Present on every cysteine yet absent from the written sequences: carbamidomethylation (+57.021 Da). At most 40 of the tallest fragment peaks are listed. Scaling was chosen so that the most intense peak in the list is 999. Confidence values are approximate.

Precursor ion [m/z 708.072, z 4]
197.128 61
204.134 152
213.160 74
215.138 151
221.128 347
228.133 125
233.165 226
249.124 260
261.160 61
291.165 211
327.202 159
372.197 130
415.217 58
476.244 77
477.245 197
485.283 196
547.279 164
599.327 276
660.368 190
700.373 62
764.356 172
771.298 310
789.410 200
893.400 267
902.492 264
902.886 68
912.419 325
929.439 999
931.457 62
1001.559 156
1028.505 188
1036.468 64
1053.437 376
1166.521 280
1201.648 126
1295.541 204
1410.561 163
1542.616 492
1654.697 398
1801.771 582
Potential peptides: {"RSQLNTNDVFIMDSGDHCYVWSGK": "99%"}
Formula: C121H181N35O40S2 | Monoisotopic mass: 2828.2646 Da | Share of listed intensity explained: 55% | Cleavages seen: 14 of 23 | Source protein: Gelsolin-like domain-containing protein (NEMVEDRAFT_v1g98719, A7RZ87) | Residues: 304-327 | Precursor neutral mass: 2828.259 Da | Residues whose order the peaks leave open: R1-Q3, N7-D8, S14-D16, H17-V20, G23-K24
Identified fragments: y2 (204.13) | y3 (291.17) | y4 (477.25) | y8 (1036.47) | y11 (1295.54) | y12 (1410.56) | y13++ (771.30) | y14 (1654.70) | y15 (1801.77) | b3 (372.20) | b4 (485.28) | b5 (599.33) | b6 (700.37) | b8 (929.44) | b9 (1028.51) | b8-NH3 (912.42) | LN internal (228.13) | FI-CO internal (233.17) | FI internal (261.16)

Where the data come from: The sample derives from Nematostella vectensis. Digestion was done with trypsin. Analysis was carried out on Q Exactive. Processing: isotope clusters collapsed and converted to charge 1; other peaks left as measured.